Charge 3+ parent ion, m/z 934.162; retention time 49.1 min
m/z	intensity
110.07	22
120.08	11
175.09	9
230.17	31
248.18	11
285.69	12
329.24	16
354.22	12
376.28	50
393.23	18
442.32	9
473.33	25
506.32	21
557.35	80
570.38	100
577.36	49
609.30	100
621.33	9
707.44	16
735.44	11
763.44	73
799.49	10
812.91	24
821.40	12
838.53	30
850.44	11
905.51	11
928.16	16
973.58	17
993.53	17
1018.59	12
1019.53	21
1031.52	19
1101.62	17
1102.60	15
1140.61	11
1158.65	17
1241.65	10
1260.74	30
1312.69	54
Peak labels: 376.28 (y1 +K[TMT6plex]); 473.33 (y2 +P); 570.38 (y3 +P); 285.69 (y3^2); 707.44 (y4 +H); 354.22 (y4^2); 993.53 (y8); 1140.61 (y9 +F); 1241.65 (y10 +T); 621.33 (y10^2); 1312.69 (y11 +A); 850.44 (y14^2 +GW[Oxidation]Q); 1019.53 (y17^2 +PLQ); 393.23 (b1 +[TMT6plex]-Y); 506.32 (b2 +I); 577.36 (b3 +A); 763.44 (b4 +W); 973.58 (b6 +PL); 1101.62 (b7 +Q); 1158.65 (b8 +G); 812.91 (y13-H2O^2); 735.44 (a4); 928.16 (p-H2O^3); 110.07 (immonium H); 120.08 (immonium F); 230.17 (tag ion)
Candidate sequences:
1. [TMT6plex]-YIAWPLQGW[Oxidation]QATFGGGDHPPK[TMT6plex] - medium
Precursor neutral mass: 2799.464 Da

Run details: In terms of species, the sample is from Rattus norvegicus. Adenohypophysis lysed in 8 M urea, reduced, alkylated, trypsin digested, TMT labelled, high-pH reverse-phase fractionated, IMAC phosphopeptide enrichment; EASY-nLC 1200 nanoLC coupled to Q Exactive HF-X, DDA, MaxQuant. Sample conditions: material: adenohypophysis; multiplexed conditions: negative control and GnRH (gonadorelin) treated. Cleaved with trypsin. The fragments were produced by HCD.